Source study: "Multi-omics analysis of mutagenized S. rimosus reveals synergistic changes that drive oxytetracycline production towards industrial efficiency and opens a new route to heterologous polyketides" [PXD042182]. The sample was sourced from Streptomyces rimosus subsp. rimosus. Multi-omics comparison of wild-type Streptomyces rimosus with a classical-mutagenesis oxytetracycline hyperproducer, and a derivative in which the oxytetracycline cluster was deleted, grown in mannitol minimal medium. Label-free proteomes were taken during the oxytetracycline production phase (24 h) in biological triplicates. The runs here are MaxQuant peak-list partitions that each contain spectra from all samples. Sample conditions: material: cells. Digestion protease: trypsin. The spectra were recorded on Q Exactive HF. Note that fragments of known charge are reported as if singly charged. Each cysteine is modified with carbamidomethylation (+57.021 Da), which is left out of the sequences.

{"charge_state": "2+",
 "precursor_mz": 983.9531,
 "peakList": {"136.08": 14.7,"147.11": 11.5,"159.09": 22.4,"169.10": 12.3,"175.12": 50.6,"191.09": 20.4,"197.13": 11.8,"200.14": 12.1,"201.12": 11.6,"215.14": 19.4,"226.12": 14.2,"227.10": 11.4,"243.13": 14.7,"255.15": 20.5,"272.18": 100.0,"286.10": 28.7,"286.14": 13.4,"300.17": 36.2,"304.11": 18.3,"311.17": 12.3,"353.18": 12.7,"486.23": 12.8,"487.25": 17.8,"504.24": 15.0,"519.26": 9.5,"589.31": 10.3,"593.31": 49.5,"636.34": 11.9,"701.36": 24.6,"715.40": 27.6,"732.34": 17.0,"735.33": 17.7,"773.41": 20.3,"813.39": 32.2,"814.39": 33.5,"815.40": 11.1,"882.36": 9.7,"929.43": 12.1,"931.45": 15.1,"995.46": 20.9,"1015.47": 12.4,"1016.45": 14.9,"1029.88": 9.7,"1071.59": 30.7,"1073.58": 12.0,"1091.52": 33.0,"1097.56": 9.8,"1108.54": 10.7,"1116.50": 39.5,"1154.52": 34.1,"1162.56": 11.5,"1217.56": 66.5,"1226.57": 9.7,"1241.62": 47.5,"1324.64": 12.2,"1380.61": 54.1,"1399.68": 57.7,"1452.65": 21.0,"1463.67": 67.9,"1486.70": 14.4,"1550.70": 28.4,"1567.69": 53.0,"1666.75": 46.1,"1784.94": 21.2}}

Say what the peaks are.
175.12 y1 | 519.26 y4 | 735.33 y6 | 882.36 y7 | 995.46 y8 | 1108.54 y9 | 1463.67 y12 | 732.34 y12²⁺ | 1550.70 y13 | 304.11 b3 | 504.24 b5 | 931.45 y8-CH4SO | 1091.52 y9-NH3 | 1399.68 y12-CH4SO | 286.10 b3-H2O

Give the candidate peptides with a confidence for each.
{"DSTLSPEEILM[Oxidation]SESQER": 0.99}

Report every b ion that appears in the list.
b3 and b5.